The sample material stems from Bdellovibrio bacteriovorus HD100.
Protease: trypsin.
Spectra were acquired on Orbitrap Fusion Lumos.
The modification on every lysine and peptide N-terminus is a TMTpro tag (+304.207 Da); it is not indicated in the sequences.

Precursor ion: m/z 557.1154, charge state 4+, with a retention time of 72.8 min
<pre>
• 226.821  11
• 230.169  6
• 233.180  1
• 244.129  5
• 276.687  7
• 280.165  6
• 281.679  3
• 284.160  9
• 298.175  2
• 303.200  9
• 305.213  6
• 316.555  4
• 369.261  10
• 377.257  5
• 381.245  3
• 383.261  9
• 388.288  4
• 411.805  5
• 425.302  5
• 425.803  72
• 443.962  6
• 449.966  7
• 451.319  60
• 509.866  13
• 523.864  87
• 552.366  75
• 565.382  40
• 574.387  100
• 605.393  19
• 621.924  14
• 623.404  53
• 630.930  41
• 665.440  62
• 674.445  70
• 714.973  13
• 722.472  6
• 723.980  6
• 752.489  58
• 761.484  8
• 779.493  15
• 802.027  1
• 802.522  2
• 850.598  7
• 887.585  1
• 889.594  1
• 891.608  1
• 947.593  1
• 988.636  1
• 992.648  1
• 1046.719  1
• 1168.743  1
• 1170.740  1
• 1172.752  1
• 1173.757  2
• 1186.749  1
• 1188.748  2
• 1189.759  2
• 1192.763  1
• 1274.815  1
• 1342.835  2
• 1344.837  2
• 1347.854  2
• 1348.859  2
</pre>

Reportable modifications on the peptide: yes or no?
Modifications to report: none.

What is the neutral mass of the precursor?
The value is 2224.432 Da, the product of (m/z − 1.00728) and 4.

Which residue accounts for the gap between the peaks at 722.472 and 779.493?
The distance between the peaks is 57.021, which fits the residue mass of glycine (G), 57.021.

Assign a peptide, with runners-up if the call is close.
1. KIPVTISVGVATK, probability 99%

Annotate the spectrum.
244.129 (internal-SVG), 276.687 (y(2) 2+), 280.165 (internal-PVT-H2O), 298.175 (internal-PVT), 303.200 (y(3)-H2O 2+), 305.213 (cleaved tag), 369.261 (b(1) 2+), 381.245 (y(5)-H2O 2+), 425.803 (b(2) 2+), 451.319 (y(1)), 523.864 (b(4) 2+), 552.366 (y(2)), 565.382 (b(5)-H2O 2+), 574.387 (b(5) 2+), 605.393 (y(3)-H2O), 621.924 (b(6)-H2O 2+), 623.404 (y(3)), 630.930 (b(6) 2+), 665.440 (b(7)-H2O 2+), 674.445 (b(7) 2+), 714.973 (b(8)-H2O 2+), 722.472 (y(4)), 723.980 (b(8) 2+), 752.489 (b(9) 2+), 761.484 (y(5)-H2O), 779.493 (y(5)), 802.027 (b(10) 2+), 802.522 (b(10) 2+ isotope), 850.598 (b(2)), 1046.719 (b(4))

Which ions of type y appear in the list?
y1, y2, y3, y4 and y5.

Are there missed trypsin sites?
Missed sites: 1, after K1.

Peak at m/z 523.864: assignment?
Ion b(4) 2+ is the peak at m/z 523.864: the first 4 residues (KIPV), charge 2+.

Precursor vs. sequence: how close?
m/z calculated: 557.1158. Resulting error: -0.7 ppm.